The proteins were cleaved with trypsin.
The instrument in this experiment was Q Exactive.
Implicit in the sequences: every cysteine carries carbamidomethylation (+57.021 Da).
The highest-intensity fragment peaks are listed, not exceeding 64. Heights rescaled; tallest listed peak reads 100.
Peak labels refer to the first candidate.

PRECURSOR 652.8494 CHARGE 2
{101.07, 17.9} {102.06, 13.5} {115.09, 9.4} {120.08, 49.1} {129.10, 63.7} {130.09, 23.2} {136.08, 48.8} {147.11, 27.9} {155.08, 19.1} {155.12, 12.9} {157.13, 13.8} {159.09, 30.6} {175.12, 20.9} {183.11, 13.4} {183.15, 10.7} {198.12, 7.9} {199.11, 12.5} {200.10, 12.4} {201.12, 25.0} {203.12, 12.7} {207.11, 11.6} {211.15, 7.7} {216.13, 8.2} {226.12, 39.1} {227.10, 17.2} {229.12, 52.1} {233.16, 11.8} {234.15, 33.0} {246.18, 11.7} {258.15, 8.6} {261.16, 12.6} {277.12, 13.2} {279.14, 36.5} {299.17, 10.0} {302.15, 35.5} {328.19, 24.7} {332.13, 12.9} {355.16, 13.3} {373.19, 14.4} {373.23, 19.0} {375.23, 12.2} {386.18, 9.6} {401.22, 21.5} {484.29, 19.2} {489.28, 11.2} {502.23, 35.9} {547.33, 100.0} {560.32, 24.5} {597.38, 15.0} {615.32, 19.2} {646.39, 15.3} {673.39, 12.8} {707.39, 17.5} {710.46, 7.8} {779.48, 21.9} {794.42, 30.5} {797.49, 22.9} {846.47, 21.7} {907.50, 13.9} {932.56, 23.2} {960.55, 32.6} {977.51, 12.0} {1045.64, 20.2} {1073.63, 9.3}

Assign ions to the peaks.
102.06,E immonium
120.08,F immonium
129.10,y1-18
130.09,y1-17
147.11,y1
201.12,a2
229.12,b2
246.18,y2
302.15,internal-PGF
328.19,b3
332.13,internal-MAE
401.22,internal-VPGF
547.33,y5
646.39,y6
846.47,y8
977.51,y9

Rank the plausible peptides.
IDVMAEVPGFVK
Posterior probability: 99%

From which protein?
Ceramide-binding protein svf-1 (svf-1, Q7RX39), residues 321 to 332.

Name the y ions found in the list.
y1, y2, y5, y6, y8 and y9.

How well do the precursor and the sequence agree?
The calculated m/z equals 652.8496; accordingly, the error equals -0.3 ppm.